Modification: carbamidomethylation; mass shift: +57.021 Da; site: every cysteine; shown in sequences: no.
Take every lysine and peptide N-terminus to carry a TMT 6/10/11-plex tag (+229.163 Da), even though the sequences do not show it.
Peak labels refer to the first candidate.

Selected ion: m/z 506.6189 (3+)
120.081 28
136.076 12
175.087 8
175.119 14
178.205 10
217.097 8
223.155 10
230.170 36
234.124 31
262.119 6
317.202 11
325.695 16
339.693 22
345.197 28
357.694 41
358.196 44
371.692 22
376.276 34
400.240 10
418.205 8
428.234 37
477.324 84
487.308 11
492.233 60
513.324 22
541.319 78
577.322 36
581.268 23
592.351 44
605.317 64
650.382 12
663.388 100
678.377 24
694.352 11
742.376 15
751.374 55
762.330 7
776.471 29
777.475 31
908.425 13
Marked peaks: y1 at 376.28, y2 at 477.32, y3 at 592.35, y4 at 663.39, y5 at 776.47, b1 at 345.20, b2 at 492.23, b3 at 605.32, b4 at 742.38, b4++ at 371.69, b5++ at 428.23, b3-CH4SO at 541.32, b4-CH4SO at 678.38, a1 at 317.20, a3 at 577.32, whole tag at 230.17
Peptide: DM(ox)IHIADTK, almost certain, 99%
PTMs: oxidation on M2; Calculated monoisotopic mass: 1516.8325 Da; Share of listed intensity explained: 61%; Cleavages seen: 8 of 8; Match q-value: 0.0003; Protein's organism: Mus musculus; Order taken from the database: none

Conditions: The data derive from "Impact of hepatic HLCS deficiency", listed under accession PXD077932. Organism(s): Mus musculus. Conditions of this sample: run type: fraction series; material: liver; genotype: Hlcs floxed; time: 24 h fasted; tmt mix: eGFP-injected control and iCre-injected Hlcs liver knockout; fraction: 14. Proteolysis was carried out with trypsin. Instrument: Orbitrap Fusion Lumos; fragmentation: HCD.